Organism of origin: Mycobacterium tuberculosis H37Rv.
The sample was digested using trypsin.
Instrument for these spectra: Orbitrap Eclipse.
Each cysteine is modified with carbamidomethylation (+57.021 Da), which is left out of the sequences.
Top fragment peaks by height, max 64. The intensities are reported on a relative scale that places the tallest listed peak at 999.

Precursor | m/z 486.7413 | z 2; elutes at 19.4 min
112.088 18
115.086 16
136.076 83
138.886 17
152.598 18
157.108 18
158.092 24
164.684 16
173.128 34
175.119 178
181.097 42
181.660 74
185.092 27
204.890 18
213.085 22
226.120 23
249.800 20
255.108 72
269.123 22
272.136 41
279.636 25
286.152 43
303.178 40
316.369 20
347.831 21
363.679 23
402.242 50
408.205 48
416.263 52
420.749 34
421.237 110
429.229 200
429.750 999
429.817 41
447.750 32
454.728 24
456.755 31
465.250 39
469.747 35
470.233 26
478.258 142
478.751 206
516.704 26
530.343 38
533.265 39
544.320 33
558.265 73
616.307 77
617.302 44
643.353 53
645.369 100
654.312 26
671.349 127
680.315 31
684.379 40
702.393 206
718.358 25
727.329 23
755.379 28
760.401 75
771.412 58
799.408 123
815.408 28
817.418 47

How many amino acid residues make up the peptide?
The peptide is 8 residues long.

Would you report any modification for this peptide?
No, nothing to report.

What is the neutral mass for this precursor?
By the relation M = (m/z − 1.00728) × 2, M is 971.468 Da.

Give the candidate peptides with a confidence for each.
DPDDKNIR - 99%

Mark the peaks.
112.088 (immonium R-NH3) | 157.108 (y1-H2O) | 158.092 (y1-NH3) | 175.119 (y1) | 185.092 (a2) | 213.085 (b2) | 402.242 (y3) | 429.229 (y7²⁺) | 530.343 (y4) | 645.369 (y5) | 760.401 (y6)

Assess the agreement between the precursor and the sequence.
Theory gives m/z 486.7409; the error is then +0.8 ppm.

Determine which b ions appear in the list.
b2.